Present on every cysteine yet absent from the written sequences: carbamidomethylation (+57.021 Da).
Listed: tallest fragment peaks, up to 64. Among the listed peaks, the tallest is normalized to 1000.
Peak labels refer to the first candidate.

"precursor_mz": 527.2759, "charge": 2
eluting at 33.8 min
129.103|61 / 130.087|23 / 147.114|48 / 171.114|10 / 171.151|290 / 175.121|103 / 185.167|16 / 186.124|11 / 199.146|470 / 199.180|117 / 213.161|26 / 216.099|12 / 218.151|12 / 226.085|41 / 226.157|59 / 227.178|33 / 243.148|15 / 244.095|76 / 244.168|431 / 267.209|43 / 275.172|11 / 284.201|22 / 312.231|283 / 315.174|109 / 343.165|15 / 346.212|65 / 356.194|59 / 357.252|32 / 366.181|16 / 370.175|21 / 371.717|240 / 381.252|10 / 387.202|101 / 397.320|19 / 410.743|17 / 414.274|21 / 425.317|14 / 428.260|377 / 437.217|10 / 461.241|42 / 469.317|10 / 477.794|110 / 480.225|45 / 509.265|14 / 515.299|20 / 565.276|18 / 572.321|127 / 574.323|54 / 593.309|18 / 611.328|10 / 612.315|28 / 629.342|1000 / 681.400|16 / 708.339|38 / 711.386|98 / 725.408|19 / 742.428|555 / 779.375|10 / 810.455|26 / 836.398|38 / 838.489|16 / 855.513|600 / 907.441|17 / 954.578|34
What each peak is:
y1 147.114
y2 218.151
y3 275.172
y4 346.212
y5 461.241
y6 574.323
y7 711.386
y7++ 356.194
y8 810.455
b2 244.095
b3 343.165
b4 480.225
b5 593.309
b6 708.339
b7 779.375
b8 836.398
b9 907.441
y1-H2O 129.103
y1-NH3 130.087
b2-H2O 226.085
a2 216.099
Best candidate: (+27.99)-SQVHLDAGAK [very weak]
Measured neutral mass: 1052.537 Da

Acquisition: Digestion enzyme: trypsin. The instrument was Orbitrap Fusion Lumos, and the fragmentation method was HCD.